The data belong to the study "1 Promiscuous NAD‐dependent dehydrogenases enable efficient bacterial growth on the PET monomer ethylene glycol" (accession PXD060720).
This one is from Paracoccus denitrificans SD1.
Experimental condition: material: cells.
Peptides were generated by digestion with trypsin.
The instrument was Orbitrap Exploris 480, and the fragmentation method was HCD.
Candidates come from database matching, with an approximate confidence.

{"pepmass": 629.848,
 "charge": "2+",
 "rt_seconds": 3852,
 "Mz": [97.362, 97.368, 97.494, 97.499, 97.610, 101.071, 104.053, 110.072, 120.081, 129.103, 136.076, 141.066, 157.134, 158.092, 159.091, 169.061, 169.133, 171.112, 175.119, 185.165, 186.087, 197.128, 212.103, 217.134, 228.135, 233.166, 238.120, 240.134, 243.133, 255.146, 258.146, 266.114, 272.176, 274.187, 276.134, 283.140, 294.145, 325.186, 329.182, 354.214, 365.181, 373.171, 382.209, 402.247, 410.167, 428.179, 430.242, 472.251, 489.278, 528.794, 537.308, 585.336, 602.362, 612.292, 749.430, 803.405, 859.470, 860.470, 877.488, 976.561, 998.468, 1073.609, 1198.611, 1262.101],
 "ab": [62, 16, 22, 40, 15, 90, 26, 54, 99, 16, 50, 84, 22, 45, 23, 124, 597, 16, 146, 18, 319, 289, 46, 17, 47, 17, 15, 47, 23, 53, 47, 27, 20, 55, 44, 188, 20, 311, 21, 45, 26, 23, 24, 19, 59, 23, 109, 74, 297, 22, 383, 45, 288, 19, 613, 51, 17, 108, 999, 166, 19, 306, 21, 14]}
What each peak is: y(1) (175.119), y(2) (274.187), y(3) (402.247), y(4) (489.278), y(5) (602.362), y(6) (749.430), y(7) (877.488), y(8) (976.561), y(9) (1073.609), y(9)++ (537.308), b(2) (186.087), b(3) (283.140), b(4) (382.209), y(4)-NH3 (472.251), y(5)-NH3 (585.336), y(7)-NH3 (860.470), y(7)-H2O++ (430.242), y(9)-NH3++ (528.794), b(2)-NH3 (169.061), b(3)-NH3 (266.114), b(4)-NH3 (365.181), a(2) (158.092), a(3) (255.146), a(4) (354.214), internal PV-CO (169.133), internal PV (197.128), internal NP (212.103), internal VQ (228.135), internal QF (276.134), internal PVQ (325.186), internal ISQ (329.182), immonium Q (101.071), immonium F (120.081)
Likeliest peptide: ANPVQFISQVR (99%)
Chemical formula: C56H91N17O16 | Intensity explained: 87% | Cleavages seen: 9 of 10 | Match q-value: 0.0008 | Protein match: Protein translocase subunit SecE (secE, A1B009) | Protein positions: 19-29 | Species: Paracoccus denitrificans | Termini: one end was not made by the enzyme | Order not fixed by the main ion series: A1-N2